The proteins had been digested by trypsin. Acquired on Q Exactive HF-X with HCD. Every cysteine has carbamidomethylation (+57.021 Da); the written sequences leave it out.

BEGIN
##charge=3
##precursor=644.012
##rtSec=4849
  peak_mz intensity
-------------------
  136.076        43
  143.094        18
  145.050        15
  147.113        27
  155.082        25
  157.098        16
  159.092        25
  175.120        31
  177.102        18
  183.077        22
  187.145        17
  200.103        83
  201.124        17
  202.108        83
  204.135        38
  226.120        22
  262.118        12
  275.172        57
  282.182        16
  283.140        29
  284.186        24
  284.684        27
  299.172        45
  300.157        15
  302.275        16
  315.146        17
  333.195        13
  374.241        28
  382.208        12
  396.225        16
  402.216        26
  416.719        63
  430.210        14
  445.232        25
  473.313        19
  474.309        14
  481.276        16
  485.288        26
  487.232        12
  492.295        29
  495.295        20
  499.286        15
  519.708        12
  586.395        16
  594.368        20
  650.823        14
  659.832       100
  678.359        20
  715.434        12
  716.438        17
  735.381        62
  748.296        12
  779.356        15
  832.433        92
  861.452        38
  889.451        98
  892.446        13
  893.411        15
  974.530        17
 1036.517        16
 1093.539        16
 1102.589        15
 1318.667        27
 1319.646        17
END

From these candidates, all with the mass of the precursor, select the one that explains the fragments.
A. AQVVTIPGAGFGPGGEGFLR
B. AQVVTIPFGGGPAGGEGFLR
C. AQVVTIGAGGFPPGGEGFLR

Candidate A.

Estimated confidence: secure
Marked peaks: 155.08: PG internal, 175.12: y1, 183.08: b2-NH3, 200.10: b2, 201.12: VT internal, 226.12: PGA internal, 262.12: GFG internal, 283.14: PGAG internal, 299.17: b3, 416.72: y8 2+, 430.21: PGAGF internal, 445.23: y9 2+, 481.28: b5-H2O, 487.23: PGAGFG internal, 492.30: y4, 499.29: b5, 594.37: b6-H2O, 650.82: y14-H2O 2+, 659.83: y14 2+, 678.36: y6, 735.38: y7, 832.43: y8, 889.45: y9, 1036.52: y10, 1093.54: y11, 1318.67: y14